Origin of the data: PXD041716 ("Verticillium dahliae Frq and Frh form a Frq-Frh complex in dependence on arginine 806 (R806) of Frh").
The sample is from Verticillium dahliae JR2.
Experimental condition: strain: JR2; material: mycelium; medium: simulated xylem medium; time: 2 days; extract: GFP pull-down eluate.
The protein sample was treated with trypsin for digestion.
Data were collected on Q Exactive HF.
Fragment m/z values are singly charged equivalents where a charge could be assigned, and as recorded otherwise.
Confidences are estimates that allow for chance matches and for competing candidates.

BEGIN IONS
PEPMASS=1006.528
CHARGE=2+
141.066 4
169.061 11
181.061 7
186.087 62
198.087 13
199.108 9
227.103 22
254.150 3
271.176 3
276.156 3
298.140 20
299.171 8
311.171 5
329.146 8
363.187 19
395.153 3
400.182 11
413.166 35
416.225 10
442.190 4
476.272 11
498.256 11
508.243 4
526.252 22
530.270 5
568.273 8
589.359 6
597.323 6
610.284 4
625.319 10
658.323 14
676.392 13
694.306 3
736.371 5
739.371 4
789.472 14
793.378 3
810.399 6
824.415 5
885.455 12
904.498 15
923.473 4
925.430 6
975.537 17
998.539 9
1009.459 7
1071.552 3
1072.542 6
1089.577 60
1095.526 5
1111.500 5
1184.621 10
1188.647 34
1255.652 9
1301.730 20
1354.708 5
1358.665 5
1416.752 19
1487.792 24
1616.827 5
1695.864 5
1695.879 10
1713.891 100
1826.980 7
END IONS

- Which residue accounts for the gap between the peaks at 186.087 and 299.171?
  Gap of 113.084 observed, consistent with residue mass 113.084 for leucine or isoleucine (L/I).

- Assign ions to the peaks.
  276.16 [y2 +EK]; 363.19 [y3 +S]; 476.27 [y4 +L]; 589.36 [y5 +L]; 676.39 [y6 +S]; 789.47 [y7 +L]; 904.50 [y8 +D]; 975.54 [y9 +A]; 1089.58 [y10 +N]; 1188.65 [y11 +V]; 1301.73 [y12 +L]; 1416.75 [y13 +D]; 1487.79 [y14 +A]; 1616.83 [y15 +E]; 1713.89 [y16 +P]; 1826.98 [y17 +I]; 186.09 [b2 +AN]; 299.17 [b3 +I]; 824.42 [b8]; 1695.88 [y16-H2O]; 169.06 [b2-NH3]; 508.24 [b5-NH3]; 694.31 [b7-NH3]; 271.18 [a3]; 199.11 [int(PE-CO)]; 227.10 [int(PE)]; 298.14 [int(PEA)]; 400.18 [int(VNAD)]; 413.17 [int(PEAD)]; 526.25 [int(PEADL)]; 625.32 [int(PEADLV)]

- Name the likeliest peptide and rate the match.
  ANIPEADLVNADLSLLSEK
Confidence: confident, 99%